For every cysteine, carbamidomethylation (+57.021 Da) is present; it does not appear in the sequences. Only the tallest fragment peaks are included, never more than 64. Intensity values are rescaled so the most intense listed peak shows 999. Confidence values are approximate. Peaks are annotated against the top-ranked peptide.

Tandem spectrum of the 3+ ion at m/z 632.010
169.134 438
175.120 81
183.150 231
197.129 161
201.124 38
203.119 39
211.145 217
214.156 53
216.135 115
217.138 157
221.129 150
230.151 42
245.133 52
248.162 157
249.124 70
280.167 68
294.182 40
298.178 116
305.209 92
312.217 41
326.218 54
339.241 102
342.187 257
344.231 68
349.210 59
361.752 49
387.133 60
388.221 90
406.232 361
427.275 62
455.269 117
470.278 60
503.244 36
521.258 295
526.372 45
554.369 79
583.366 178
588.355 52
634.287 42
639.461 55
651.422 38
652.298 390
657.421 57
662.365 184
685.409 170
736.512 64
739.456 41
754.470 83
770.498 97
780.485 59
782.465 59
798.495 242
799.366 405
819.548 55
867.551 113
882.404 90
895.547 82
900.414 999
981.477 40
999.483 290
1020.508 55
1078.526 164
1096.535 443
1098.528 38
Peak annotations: y(8) (900.414); y(10) (1096.535); int PV-CO (169.134); y(7) (799.366); y(6) (652.298); y(4) (406.232); y(5) (521.258); y(9) (999.483); int PIM (342.187); b(7) (798.495); int PI-CO (183.150); int PI (211.145); b(6) (685.409); y(10)-H2O (1078.526); int PV (197.129); int IM-CO (217.138); y(2) (248.162); int TF-CO (221.129); int PIML (455.269); int PVT (298.178); b(2) (216.135); a(8) (867.551); int KPI (339.241); a(7) (770.498); y(4)-H2O (388.221); y(8)-H2O (882.404); b(8) (895.547); b(5) (554.369); int TF (249.124); int PVT-H2O (280.167); b(3) (344.231); int KPIM (470.278); b(7)-H2O (780.485); y(3) (349.210); b(3)-H2O (326.218); int IM (245.133); a(5) (526.372); y(6)-H2O (634.287); y(2)-H2O (230.151); y(9)-H2O (981.477); int VT (201.124); y(5)-H2O (503.244)
Putative peptide: SKKPIMLPVTFMDGTTK (prob. 99%)
Mods: none
Elemental formula: C85H144N20O24S2
Observed mass: 1893.008 Da
Order taken from the database: S1-K2, P4-I5, T16-K17

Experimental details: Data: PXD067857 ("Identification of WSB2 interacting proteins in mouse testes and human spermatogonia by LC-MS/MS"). Species listed for the study: Homo sapiens and Mus musculus. Anti-WSB2 or IgG immunoprecipitation with Protein A Dynabeads, SDS elution, SDS-PAGE, in-gel reduction, alkylation and trypsin digestion, C18 StageTip cleanup; Orbitrap Fusion Lumos HCD, label-free quantification. Sample conditions: material: testis lysate; treatment: anti-WSB2 pull-down. The proteins were cleaved with trypsin. The experiment used Orbitrap Fusion Lumos as its mass spectrometer. Fragment peaks have been charge-reduced to 1+ wherever their charge could be determined.